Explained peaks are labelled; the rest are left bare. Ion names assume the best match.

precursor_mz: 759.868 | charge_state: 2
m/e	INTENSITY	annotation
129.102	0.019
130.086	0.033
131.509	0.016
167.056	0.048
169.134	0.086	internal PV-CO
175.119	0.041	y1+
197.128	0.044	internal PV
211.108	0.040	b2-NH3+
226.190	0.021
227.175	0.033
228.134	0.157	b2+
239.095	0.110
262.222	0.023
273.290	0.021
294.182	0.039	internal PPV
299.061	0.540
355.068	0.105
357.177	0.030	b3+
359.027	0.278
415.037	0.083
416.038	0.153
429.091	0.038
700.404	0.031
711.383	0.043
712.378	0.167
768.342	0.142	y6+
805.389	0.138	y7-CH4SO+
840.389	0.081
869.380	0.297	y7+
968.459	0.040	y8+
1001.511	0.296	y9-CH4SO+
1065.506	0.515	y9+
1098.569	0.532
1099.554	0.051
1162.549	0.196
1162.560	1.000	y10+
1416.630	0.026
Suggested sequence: LNEPPVTMSDM[+15.9949]LR - 0.55 or LNEPPVTM[+15.9949]SDMLR - 0.45
Precursor neutral mass: 1517.721 Da

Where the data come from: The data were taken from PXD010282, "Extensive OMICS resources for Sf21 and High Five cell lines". Species in the dataset: Spodoptera frugiperda and Trichoplusia ni. Experimental condition: strain: High Five; material: cells; extract: tryptic peptides, high pH reversed-phase prefractionated; method: MaxQuant Andromeda peak list, HCD FTMS. enzyme=trypsin. Fragments with a clear isotope pattern were recalculated as singly charged ions.